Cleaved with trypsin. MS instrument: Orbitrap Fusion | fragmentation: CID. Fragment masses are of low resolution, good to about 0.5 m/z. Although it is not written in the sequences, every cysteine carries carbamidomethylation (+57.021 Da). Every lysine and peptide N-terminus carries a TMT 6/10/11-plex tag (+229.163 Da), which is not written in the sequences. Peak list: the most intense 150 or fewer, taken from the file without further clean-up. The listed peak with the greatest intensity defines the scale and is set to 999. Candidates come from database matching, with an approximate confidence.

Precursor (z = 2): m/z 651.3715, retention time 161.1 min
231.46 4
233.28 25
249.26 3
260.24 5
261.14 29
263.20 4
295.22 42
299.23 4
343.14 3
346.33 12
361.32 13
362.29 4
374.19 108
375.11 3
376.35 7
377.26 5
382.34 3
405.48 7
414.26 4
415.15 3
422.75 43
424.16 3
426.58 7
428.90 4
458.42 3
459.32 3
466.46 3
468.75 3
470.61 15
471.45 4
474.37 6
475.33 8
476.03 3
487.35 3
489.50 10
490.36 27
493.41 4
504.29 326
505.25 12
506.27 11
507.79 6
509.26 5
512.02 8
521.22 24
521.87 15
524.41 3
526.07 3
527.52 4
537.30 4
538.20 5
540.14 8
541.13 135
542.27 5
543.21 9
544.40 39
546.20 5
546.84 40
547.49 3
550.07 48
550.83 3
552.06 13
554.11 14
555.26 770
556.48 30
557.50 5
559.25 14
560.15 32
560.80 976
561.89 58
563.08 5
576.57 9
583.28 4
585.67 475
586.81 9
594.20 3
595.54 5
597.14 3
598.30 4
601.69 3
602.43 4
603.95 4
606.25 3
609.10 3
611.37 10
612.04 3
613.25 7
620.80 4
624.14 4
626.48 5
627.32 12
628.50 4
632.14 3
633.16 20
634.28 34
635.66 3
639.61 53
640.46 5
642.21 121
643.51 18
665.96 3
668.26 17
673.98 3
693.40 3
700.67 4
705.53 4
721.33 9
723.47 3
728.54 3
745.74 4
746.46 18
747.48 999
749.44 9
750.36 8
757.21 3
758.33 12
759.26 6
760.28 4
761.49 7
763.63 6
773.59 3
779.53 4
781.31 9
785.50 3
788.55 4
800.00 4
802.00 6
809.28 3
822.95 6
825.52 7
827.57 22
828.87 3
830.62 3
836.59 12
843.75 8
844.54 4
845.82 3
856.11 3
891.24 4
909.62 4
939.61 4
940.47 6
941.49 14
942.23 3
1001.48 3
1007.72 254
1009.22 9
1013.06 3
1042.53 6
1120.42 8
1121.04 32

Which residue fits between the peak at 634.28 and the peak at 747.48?
Observed difference: 113.20. Matching residue: leucine or isoleucine (L/I). Residue mass: 113.08.

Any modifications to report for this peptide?
Negative.

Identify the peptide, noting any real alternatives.
- YQLLPYLY, secure

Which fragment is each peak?
295.22 y2, 504.29 b2-NH3, 505.25 b2-NH3 13C, 521.22 b2, 555.26 y4, 634.28 b3, 642.21 precursor-H2O++, 747.48 b4, 827.57 b5-NH3, 1007.72 b6

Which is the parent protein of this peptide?
Maltase (PAPYR_2103, A0ABQ8UQU4), residues 615 to 622 (other genes whose proteins hold it: 1).

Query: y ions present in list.
y2 and y4.

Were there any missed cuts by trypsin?
None present.

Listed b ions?
b2, b3, b4 and b6.